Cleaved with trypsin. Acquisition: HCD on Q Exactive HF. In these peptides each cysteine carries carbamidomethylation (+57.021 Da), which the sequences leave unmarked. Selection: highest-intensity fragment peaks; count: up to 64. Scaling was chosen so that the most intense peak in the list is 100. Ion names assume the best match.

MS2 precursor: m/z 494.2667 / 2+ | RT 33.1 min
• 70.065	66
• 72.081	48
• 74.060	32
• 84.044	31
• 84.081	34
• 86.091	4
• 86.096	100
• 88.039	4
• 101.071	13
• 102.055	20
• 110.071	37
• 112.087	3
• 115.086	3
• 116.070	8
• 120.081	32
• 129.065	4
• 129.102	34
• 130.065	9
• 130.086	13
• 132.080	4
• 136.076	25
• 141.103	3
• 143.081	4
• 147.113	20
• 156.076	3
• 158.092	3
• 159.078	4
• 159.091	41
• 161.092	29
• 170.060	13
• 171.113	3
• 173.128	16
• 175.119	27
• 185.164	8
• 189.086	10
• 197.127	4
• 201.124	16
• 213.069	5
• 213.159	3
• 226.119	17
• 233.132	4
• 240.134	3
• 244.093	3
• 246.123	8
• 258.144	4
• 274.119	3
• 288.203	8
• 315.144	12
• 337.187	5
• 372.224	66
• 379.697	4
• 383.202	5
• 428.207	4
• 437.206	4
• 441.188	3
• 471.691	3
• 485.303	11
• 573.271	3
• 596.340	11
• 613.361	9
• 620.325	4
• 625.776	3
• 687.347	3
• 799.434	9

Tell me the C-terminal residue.
K, that is, lysine.

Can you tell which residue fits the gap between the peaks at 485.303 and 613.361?
Gap: 128.058 | Match: glutamine (Q) | Residue mass: 128.059

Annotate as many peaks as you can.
{"147.113": "y1 +K", "372.224": "y3 +PQ", "485.303": "y4 +I", "613.361": "y5 +Q", "799.434": "y6 +W", "189.086": "b2 +TS", "129.102": "y1-H2O", "130.086": "y1-NH3", "258.144": "y2-NH3", "596.340": "y5-NH3", "74.060": "a1", "161.092": "a2", "226.119": "int(PQ)", "246.123": "int(SW-CO)", "274.119": "int(SW)", "315.144": "int(WQ)", "70.065": "imm P", "84.044": "imm Q-NH3", "84.081": "imm K-NH3", "86.096": "imm L/I", "101.071": "imm Q", "159.091": "imm W"}

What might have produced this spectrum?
{"TSWQIPQK": "98%"}

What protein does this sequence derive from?
C-C motif chemokine 18 (CCL18, P55774), residues 35 to 42.

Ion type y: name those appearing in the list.
y1, y3, y4, y5 and y6.